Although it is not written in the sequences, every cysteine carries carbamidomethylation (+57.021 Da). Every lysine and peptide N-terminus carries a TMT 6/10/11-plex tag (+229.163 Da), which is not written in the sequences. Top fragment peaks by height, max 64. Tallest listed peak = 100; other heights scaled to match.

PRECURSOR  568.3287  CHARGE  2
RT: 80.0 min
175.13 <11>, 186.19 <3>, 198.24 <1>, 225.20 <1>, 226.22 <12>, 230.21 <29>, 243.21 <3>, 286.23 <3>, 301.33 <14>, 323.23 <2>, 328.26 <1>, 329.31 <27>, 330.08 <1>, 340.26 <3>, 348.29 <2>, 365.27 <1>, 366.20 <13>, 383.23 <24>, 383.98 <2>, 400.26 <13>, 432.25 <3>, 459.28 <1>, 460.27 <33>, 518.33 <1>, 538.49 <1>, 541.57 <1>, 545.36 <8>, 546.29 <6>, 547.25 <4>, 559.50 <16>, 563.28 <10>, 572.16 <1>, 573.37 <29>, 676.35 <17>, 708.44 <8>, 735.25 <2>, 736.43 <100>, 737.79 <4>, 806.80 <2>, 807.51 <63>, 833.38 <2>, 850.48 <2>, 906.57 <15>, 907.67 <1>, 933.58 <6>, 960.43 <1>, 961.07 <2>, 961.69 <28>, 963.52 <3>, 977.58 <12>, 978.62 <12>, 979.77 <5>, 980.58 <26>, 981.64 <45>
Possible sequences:
1. VMLYPQR | high, 99%
Mods: only the fixed ones
Chemical formula: C49[13C]4H87N12[15N]O12S
Monoisotopic mass: 1134.6422 Da
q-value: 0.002
Source protein: 60S ribosomal protein L35a-1 (PAPYR_3119, A0ABQ8UT20)
Species: Paratrimastix pyriformis
Observed mass: 1134.643 Da
Order not shown by the fragments: none
Assignments:
175.13	y1
286.23	y2-NH3
301.33	a1
329.31	b1
383.23	y3-NH3
400.26	y3
432.25	a2
460.27	b2
545.36	a3
559.50	precursor-H2O²⁺
563.28	y4
573.37	b3
676.35	y5
708.44	a4
736.43	b4
807.51	y6
833.38	b5
933.58	a6
961.69	b6

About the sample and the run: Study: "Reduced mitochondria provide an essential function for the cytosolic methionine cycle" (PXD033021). organism=Paratrimastix pyriformis. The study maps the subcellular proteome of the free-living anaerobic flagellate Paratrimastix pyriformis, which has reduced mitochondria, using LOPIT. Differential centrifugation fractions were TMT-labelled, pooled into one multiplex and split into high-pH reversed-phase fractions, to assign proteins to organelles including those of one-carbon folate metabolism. The sample: material: cells; tmt channels: differential centrifugation subcellular fractions (LOPIT). The digestion used trypsin. Spectra were recorded on Orbitrap Fusion using CID fragmentation. Fragment masses are of low resolution, good to about 0.5 m/z.